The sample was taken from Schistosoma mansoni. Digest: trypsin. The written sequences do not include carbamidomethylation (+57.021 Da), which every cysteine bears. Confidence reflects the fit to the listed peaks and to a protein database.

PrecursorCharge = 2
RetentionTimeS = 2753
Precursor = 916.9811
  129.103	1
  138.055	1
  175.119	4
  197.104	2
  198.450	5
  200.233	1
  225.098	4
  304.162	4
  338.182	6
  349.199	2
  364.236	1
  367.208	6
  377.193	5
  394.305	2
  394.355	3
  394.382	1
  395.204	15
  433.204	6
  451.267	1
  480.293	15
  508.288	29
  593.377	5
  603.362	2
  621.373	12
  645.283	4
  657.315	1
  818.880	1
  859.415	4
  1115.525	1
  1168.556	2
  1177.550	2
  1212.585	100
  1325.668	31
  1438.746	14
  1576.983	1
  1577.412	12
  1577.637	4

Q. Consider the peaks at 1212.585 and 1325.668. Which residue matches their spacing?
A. Here the gap is 113.083, a match for leucine or isoleucine (L/I) with its residue mass of 113.084.

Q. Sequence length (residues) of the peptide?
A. Peptide length = 16 residues.

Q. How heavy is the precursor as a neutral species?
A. A neutral mass of 1831.948 Da follows from (m/z − 1.00728) × 2.

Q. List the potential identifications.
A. GISHIIPQQLTPDEER [99%]

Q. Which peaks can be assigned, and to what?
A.
175.119,y1
304.162,y2
433.204,y3
645.283,y5
859.415,y7
1115.525,y9
1212.585,y10
1325.668,y11
1438.746,y12
395.204,b4
508.288,b5
621.373,b6
377.193,b4-H2O
603.362,b6-H2O
367.208,a4
480.293,a5
593.377,a6
197.104,int. SH-CO
225.098,int. SH
338.182,int. ISH
364.236,int. HII
451.267,int. ISHI

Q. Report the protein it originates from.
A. Putative l-lactate dehydrogenase (G4VRF8), residues 294 to 309.

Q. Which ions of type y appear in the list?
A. y1, y2, y3, y5, y7, y9, y10, y11 and y12.

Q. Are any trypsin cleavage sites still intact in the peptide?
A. The peptide contains none.